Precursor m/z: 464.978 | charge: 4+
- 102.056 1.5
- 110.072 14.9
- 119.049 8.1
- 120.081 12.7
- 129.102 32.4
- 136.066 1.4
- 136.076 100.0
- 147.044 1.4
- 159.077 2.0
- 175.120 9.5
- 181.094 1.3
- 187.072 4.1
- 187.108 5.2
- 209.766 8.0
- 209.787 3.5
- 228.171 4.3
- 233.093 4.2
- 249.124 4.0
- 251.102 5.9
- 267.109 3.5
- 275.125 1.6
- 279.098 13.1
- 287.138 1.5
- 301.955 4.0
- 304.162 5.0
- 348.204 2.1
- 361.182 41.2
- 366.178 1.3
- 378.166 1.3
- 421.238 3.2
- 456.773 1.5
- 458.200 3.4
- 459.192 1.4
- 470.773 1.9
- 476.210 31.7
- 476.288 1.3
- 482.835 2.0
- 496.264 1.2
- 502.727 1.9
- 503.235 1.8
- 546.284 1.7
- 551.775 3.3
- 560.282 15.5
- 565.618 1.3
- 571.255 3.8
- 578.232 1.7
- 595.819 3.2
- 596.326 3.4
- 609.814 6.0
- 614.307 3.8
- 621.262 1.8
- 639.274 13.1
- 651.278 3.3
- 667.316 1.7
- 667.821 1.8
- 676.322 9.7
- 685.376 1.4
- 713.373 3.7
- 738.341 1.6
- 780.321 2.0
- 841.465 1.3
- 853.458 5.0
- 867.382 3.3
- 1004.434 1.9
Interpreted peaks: 175.12 -> y(1), 304.16 -> y(2), 361.18 -> y(3), 181.09 -> y(3)++, 476.21 -> y(4), 639.27 -> y(5), 738.34 -> y(6), 867.38 -> y(7), 1004.43 -> y(8), 502.73 -> y(8)++, 571.26 -> y(9)++, 676.32 -> y(11)++, 279.10 -> b(2), 378.17 -> b(3), 853.46 -> b(7), 560.28 -> b(9)++, 609.81 -> b(10)++, 287.14 -> y(2)-NH3, 458.20 -> y(4)-H2O, 621.26 -> y(5)-H2O, 667.32 -> y(11)-H2O++, 551.78 -> b(9)-NH3++, 251.10 -> a(2), 159.08 -> int. GE-CO, 187.07 -> int. GE, 228.17 -> int. VK, 267.11 -> int. HE, 275.13 -> int. HH, 348.20 -> int. PIH, 366.18 -> int. HEV, 503.24 -> int. HHEV, 614.31 -> int. PIHHE, 713.37 -> int. PIHHEV, 102.06 -> imm E, 110.07 -> imm H, 136.08 -> imm Y, 667.82 -> y(11)-H2O++ isotope
Proposed peptide: YDVKPIHHEVYDGER, probability 99%
Molecular formula: C83H121N23O26 | Theoretical neutral mass: 1855.8853 Da | Matched intensity: 74% | Bond coverage: 12 of 14 | Observed mass: 1855.883 Da

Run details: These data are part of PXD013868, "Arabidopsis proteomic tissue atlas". Sample species: Arabidopsis thaliana. Proteins were subjected to digestion with trypsin. Spectra were recorded on Q Exactive HF using HCD fragmentation.